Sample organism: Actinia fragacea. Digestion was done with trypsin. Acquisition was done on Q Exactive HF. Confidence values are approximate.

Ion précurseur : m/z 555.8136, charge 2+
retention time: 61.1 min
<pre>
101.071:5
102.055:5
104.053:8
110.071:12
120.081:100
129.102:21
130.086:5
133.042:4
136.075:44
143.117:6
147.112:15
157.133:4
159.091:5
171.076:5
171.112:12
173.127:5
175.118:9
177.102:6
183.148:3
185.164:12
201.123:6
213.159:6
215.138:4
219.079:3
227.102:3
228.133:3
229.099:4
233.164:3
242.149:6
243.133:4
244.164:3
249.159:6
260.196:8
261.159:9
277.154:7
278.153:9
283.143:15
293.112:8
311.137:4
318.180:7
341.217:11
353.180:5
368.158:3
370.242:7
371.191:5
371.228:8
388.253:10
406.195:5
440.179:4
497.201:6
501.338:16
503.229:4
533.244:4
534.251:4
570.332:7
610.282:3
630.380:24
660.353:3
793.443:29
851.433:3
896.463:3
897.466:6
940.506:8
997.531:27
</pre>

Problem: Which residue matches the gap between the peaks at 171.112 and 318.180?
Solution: A gap of 147.068 fits phenylalanine (F), residue mass 147.068.

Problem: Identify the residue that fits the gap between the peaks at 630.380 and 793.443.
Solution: They sit 163.063 apart, and that matches tyrosine (Y) (residue mass 163.063).

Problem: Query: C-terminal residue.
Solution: Residue: lysine (K).

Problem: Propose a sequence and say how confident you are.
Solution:
- LGFYEIQLK	99%

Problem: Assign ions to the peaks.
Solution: imm. F = 120.081; imm. Y = 136.075; y6 = 793.443; y8 = 997.531; y5 = 630.380; y1-H2O = 129.102; y4 = 501.338; FY-CO internal = 283.143; y1 = 147.112; b2 = 171.112; y3 = 388.253; y7 = 940.506; y2 = 260.196; YE internal = 293.112; y3-NH3 = 371.228; b3 = 318.180; y3-H2O = 370.242; a2 = 143.117; IQ internal = 242.149; GFYE internal = 497.201; y1-NH3 = 130.086; YEI internal = 406.195; EIQ internal = 371.191; imm. E = 102.055; EIQ-H2O internal = 353.180; imm. Q = 101.071; FY internal = 311.137; FYE internal = 440.179; EI-CO internal = 215.138; YEIQ internal = 534.251; EI internal = 243.133; GFY internal = 368.158; b5 = 610.282; b7 = 851.433

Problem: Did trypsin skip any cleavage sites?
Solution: Missed cleavages: none.

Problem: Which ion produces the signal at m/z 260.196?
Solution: m/z 260.196 is due to y2, that is, the last 2 residues (LK), charge 1+.